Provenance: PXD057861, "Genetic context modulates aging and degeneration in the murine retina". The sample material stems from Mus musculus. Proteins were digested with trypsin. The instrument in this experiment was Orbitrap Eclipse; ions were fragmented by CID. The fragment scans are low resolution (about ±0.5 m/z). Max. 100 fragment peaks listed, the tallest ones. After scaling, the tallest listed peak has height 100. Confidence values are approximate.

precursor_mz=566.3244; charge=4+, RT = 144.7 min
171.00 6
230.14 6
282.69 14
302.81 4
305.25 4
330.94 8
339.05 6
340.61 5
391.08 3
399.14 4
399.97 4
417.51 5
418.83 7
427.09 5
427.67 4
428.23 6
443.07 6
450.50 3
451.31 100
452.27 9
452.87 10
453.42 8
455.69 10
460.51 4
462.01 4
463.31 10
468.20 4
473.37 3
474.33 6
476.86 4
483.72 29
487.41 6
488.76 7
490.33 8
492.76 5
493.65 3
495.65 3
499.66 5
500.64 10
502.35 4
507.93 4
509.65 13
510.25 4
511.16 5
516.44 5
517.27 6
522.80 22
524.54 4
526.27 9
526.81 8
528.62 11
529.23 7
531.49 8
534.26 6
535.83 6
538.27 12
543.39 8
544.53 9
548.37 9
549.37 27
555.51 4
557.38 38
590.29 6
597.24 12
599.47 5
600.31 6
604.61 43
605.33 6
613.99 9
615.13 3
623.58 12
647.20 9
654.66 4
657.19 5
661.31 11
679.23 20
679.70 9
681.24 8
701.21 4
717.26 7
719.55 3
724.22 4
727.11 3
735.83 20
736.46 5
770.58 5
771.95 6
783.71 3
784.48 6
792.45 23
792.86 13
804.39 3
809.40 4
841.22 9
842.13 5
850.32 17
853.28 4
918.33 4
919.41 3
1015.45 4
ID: [TMTpro]-SYLENPAFMLLDLK[TMTpro]
Conf.: highly likely, 90%
Not ruled out: n/a
Modifications: a TMTpro tag on the N-terminus and a TMTpro tag on K14; Formula: C93[13C]14H170N18[15N]4O28S; Precursor error: +2.6 ppm; Bond coverage: 4 of 13; Protein: Lipoamide acyltransferase component of branched-chain alpha-keto acid dehydrogenase complex, mitochondrial (Dbt, P53395); Residues: 469-482; Taxon: Mus musculus
Matched peaks: [(451.31, "y1"), (282.69, "y2(2+)"), (792.45, "y4"), (613.99, "b8(2+)"), (735.83, "b10(2+)"), (850.32, "b12(2+)"), (661.31, "y3-H2O"), (531.49, "b7-H2O(2+)"), (604.61, "b8-H2O(2+)"), (679.23, "y3 or b9(2+)"), (452.27, "y1 13C")]